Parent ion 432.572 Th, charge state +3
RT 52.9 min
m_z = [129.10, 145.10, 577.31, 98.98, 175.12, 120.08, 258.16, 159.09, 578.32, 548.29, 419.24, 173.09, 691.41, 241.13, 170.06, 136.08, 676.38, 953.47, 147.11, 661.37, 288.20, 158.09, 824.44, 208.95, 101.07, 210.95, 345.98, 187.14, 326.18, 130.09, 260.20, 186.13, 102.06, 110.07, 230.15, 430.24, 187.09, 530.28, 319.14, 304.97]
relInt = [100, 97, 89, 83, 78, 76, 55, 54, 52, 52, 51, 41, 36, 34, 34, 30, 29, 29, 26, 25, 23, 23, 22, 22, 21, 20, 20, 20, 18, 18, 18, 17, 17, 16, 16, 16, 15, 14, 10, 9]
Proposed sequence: LTKEYLEMLR [very strong]
Modifications: none; Elemental formula: C58H98N14O17S; Calculated mass: 1294.6955 Da; Intensity explained: 27%; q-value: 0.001; Taxon: Dreissena polymorpha; Precursor neutral mass: 1294.694 Da
Annotated peaks:
- 175.12: y1
- 288.20: y2
- 419.24: y3
- 548.29: y4
- 661.37: y5
- 824.44: y6
- 953.47: y7
- 158.09: y1-NH3
- 530.28: y4-H2O
- 187.14: a2
- 102.06: imm. E
- 136.08: imm. Y

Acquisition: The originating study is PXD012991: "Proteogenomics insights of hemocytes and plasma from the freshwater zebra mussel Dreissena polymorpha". Species: Dreissena polymorpha. Peptides were produced with trypsin as the protease. The data come from Q Exactive.